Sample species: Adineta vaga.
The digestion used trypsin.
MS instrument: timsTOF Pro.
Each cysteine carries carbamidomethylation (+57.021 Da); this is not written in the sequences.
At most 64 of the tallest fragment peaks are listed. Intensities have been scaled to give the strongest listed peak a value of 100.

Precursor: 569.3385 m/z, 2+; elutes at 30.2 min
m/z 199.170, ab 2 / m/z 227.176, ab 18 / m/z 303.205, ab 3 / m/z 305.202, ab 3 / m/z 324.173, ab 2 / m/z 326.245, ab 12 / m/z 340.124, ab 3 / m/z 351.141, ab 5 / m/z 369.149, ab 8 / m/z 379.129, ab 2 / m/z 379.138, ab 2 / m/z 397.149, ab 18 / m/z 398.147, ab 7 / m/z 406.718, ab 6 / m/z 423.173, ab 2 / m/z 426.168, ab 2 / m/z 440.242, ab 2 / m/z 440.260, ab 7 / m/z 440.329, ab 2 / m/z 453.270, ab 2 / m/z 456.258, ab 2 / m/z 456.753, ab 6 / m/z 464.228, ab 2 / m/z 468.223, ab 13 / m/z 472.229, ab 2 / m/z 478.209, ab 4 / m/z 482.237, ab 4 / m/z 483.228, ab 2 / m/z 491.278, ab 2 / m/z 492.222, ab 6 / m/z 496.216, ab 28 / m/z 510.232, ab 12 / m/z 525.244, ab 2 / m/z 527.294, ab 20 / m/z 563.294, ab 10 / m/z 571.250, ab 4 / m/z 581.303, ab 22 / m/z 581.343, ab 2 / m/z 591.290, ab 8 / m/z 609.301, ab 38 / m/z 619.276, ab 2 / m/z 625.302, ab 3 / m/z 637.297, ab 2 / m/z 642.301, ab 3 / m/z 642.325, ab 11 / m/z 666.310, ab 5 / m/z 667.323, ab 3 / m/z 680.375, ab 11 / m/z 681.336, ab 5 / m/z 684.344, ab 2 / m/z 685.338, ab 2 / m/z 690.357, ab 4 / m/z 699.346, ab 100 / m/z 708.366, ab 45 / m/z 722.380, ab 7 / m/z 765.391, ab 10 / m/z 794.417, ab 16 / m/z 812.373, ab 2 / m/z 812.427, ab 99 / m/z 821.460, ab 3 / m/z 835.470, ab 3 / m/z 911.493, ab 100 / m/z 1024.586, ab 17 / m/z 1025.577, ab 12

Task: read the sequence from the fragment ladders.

The neutral mass is 1136.662 Da for the 2+ precursor at m/z 569.3385.

y series read C-terminus first; origin at water plus a proton (19.018):
y? 303.205: +284.187 = possibly K + R (order not shown)
y? 440.260: +137.055 = H
y? 527.294: +87.034 = S
y? 642.325: +115.031 = D
y? 699.346: +57.021 = G
y? 812.427: +113.081 = L/I
y? 911.493: +99.066 = V
y? 1024.586: +113.093 = L/I
What is left from the last y ion to MH+: 113.08 = L/I

From a start of one proton (1.007), the b ions read from the N-terminal end:
b2 227.176: +226.169 = tentatively L/I + L/I
b3 326.245: +99.069 = V
b? 835.470: +509.225 = an unresolved gap
Last b ion to MH+ minus water: 284.19 = possibly K + R (order not shown)

Sequence with mass gaps: LLVLGDSH[284.187]. L = Leu or Ile.

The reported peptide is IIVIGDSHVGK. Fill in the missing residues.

VGK weighs 284.185, for the gap of 284.187.
Total: 1136.655 Da calculated, 1136.662 Da from the precursor.

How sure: 99%
Fragment assignments: 699.346 -> y7; 911.493 -> y9; 812.427 -> y8; 527.294 -> y5; 227.176 -> b2; 397.149 -> int GDSH; 1024.586 -> y10; 794.417 -> y8-H2O; 326.245 -> b3; 642.325 -> y6; 440.260 -> y4; 406.718 -> y8++; 681.336 -> y7-H2O; 303.205 -> y3; 625.302 -> y6-NH3; 835.470 -> b8; 340.124 -> int DSH; 456.258 -> y9++